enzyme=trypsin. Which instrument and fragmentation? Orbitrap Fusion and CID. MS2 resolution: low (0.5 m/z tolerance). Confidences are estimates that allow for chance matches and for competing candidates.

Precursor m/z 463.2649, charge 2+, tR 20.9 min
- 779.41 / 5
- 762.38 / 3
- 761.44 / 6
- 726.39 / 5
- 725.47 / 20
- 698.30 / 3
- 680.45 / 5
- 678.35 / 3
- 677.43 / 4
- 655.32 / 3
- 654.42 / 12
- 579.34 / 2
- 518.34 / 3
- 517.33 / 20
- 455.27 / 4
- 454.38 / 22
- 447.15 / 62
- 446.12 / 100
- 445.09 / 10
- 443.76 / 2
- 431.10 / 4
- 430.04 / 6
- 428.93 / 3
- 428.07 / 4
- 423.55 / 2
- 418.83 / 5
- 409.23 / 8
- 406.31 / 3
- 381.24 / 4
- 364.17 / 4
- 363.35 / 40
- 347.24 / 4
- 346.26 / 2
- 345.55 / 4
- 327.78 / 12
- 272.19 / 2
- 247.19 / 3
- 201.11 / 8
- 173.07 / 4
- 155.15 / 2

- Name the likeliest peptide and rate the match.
  - AEAHGLTVK | 99%

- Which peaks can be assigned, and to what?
  y3 = 347.24, y5 = 517.33, y6 = 654.42, y6^2+ = 327.78, y7 = 725.47, y7^2+ = 363.35, b2 = 201.11, b3 = 272.19, b4 = 409.23, b6 = 579.34, b7 = 680.45, b8 = 779.41, b8-18 = 761.44, a2 = 173.07, p-18^2+ = 454.38, y5 isotope = 518.34, y6 isotope = 655.32, y7 isotope = 726.39, b8-18 isotope = 762.38